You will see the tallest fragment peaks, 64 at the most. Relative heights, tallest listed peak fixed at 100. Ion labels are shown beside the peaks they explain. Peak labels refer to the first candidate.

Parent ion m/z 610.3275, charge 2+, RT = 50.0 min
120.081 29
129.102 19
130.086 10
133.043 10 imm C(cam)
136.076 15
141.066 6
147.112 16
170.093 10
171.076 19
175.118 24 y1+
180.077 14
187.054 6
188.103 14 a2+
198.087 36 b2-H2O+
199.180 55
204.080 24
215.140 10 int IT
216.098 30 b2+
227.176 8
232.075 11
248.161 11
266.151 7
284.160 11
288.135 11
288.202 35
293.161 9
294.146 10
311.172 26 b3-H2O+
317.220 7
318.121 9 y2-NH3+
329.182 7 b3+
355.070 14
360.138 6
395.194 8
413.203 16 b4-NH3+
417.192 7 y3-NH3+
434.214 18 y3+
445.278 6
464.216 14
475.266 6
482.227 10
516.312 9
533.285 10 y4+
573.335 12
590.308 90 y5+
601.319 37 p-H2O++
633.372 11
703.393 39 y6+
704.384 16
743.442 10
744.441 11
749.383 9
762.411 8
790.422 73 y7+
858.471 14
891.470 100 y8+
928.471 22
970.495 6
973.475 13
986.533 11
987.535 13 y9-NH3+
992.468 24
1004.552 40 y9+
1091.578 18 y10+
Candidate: QSITSLGVVC[+57.0215]R (confident)
PTMs: carbamidomethylation on C10
Molecular formula: C50H90N16O17S
Precursor error: +1.1 ppm
Matched intensity: 52%
Bond coverage: 9 of 10
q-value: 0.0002
Stretches of unproven order: V9-C10

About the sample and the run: The protein sample was treated with trypsin for digestion. Spectra were acquired on Q Exactive HF.